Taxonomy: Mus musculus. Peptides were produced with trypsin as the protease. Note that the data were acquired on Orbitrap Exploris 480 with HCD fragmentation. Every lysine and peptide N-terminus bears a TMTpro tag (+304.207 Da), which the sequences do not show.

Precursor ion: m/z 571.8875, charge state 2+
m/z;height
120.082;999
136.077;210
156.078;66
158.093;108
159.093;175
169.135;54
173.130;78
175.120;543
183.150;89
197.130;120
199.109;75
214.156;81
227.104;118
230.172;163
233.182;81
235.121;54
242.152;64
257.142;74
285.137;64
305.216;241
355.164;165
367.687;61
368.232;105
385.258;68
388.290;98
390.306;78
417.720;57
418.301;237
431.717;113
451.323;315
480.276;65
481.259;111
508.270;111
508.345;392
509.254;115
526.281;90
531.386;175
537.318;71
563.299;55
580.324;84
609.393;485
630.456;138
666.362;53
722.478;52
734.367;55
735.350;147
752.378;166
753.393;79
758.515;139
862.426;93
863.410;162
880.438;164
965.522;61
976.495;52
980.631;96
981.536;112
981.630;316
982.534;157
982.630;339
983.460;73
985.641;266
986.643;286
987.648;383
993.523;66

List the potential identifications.
LLVQPIR
Confidence: probable

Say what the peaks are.
y(1)-NH3 (158.093); y(1) (175.120); tag ion (305.216); y(3)-NH3 (368.232); y(3) (385.258); a(1) (390.306); b(1) (418.301); b(2) (531.386); b(3) (630.456); b(4) (758.515)

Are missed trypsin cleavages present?
No site was missed.

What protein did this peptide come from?
WD repeat-containing protein 81 (Wdr81, Q5ND34), residues 606 to 612.